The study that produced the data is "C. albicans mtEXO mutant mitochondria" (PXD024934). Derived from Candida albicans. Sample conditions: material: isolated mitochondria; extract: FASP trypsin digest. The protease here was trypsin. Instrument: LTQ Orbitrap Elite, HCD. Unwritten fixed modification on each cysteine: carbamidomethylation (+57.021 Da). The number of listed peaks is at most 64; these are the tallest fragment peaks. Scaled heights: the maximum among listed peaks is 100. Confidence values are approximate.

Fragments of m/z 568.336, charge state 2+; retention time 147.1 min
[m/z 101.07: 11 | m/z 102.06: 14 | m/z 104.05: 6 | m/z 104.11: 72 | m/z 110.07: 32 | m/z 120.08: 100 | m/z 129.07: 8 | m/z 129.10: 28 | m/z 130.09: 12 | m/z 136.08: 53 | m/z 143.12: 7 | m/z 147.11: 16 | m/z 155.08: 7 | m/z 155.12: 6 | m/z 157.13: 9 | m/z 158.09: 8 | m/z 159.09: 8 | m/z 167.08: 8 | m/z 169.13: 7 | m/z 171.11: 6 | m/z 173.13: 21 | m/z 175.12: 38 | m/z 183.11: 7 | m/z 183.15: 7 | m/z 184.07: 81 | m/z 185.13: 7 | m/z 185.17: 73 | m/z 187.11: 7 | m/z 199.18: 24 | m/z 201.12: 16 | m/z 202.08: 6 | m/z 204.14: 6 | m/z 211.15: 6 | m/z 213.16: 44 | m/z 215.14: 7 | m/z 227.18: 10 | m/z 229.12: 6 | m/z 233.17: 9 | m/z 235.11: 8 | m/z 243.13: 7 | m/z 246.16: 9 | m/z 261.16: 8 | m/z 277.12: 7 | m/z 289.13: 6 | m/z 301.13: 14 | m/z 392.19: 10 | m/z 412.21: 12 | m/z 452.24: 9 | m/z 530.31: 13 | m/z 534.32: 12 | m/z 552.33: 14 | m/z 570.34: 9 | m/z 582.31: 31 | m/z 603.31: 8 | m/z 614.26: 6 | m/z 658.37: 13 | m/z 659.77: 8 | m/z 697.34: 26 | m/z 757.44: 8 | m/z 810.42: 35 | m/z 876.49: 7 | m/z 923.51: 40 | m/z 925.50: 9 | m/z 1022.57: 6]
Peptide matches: {"LVILDYLMR": "99%"}
Monoisotopic mass: 1134.6471 Da
Intensity explained: 34%
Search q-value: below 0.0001
Taxon: Candida albicans
Residues the ladder does not order: Y6-M8
Annotation:
[m/z 101.07: 11 "?" | m/z 102.06: 14 "?" | m/z 104.05: 6 "M immonium" | m/z 104.11: 72 "?" | m/z 110.07: 32 "?" | m/z 120.08: 100 "?" | m/z 129.07: 8 "?" | m/z 129.10: 28 "?" | m/z 130.09: 12 "?" | m/z 136.08: 53 "Y immonium" | m/z 143.12: 7 "?" | m/z 147.11: 16 "?" | m/z 155.08: 7 "?" | m/z 155.12: 6 "?" | m/z 157.13: 9 "?" | m/z 158.09: 8 "y1-NH3" | m/z 159.09: 8 "?" | m/z 167.08: 8 "?" | m/z 169.13: 7 "?" | m/z 171.11: 6 "?" | m/z 173.13: 21 "?" | m/z 175.12: 38 "y1" | m/z 183.11: 7 "?" | m/z 183.15: 7 "?" | m/z 184.07: 81 "?" | m/z 185.13: 7 "?" | m/z 185.17: 73 "a2" | m/z 187.11: 7 "?" | m/z 199.18: 24 "?" | m/z 201.12: 16 "?" | m/z 202.08: 6 "?" | m/z 204.14: 6 "?" | m/z 211.15: 6 "?" | m/z 213.16: 44 "b2" | m/z 215.14: 7 "?" | m/z 227.18: 10 "?" | m/z 229.12: 6 "?" | m/z 233.17: 9 "?" | m/z 235.11: 8 "?" | m/z 243.13: 7 "?" | m/z 246.16: 9 "?" | m/z 261.16: 8 "?" | m/z 277.12: 7 "?" | m/z 289.13: 6 "y2-NH3" | m/z 301.13: 14 "?" | m/z 392.19: 10 "internal LDY" | m/z 412.21: 12 "?" | m/z 452.24: 9 "?" | m/z 530.31: 13 "?" | m/z 534.32: 12 "?" | m/z 552.33: 14 "?" | m/z 570.34: 9 "?" | m/z 582.31: 31 "y4" | m/z 603.31: 8 "?" | m/z 614.26: 6 "?" | m/z 658.37: 13 "?" | m/z 659.77: 8 "?" | m/z 697.34: 26 "y5" | m/z 757.44: 8 "?" | m/z 810.42: 35 "y6" | m/z 876.49: 7 "?" | m/z 923.51: 40 "y7" | m/z 925.50: 9 "?" | m/z 1022.57: 6 "y8"]